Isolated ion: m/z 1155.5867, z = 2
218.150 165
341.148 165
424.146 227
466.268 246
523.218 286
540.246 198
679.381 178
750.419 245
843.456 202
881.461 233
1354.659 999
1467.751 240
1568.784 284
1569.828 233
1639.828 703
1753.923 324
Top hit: QADGSVIATLGETSVMANVTFAK - 0.90
Mods: none
Monoisotopic mass: 2309.1573 Da
Error: +0.7 ppm
Explained intensity: 71%
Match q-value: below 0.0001
Organism: Paracoccus denitrificans
Measured neutral mass: 2309.159 Da
Annotated peaks: 1354.659 (y13); 1639.828 (y16); 1568.784 (y15); 466.268 (y4); 750.419 (y7); 1467.751 (y14); 881.461 (y8); 540.246 (b6-H2O); 679.381 (y6); 218.150 (y2)

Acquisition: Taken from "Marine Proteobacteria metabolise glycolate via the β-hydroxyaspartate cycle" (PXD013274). The sample material stems from Paracoccus denitrificans PD1222. Recorded for this sample: strain: PD1222; material: cells; time: mid-exponential phase; extract: SDS lysate, tryptic peptides (SP3). Digestion: trypsin. Instrument used: Q Exactive.